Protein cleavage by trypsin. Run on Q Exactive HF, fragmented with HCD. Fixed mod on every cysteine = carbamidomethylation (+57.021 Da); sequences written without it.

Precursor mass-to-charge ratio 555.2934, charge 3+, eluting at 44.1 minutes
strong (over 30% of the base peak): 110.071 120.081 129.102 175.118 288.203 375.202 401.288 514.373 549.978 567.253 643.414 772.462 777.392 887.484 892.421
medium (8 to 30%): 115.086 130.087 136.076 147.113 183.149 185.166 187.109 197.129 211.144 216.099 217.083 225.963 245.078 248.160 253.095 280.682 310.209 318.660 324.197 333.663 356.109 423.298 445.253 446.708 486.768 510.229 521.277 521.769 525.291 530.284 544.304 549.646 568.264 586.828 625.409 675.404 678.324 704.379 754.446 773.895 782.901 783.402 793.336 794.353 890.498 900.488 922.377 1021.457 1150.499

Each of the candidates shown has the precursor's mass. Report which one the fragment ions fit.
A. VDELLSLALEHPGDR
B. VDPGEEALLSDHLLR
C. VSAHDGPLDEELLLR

Choice C, VSAHDGPLDEELLLR.

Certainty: firm, 99%
Peak assignments: Imm-H 110.071, y1 175.118, int(PL-CO) 183.149, b2 187.109, int(PL) 211.144, int(DE-CO) 217.083, int(DE) 245.078, int(HD) 253.095, y2 288.203, y3 401.288, b9²⁺ 446.708, b5 510.229, y4 514.373, b6 567.253, y5-H2O 625.409, y5 643.414, y6-H2O 754.446, y6 772.462, y14-H2O²⁺ 773.895, b8 777.392, y14²⁺ 782.901, y14²⁺ 13C 783.402, y7 887.484, b9 892.421, b10 1021.457, b11 1150.499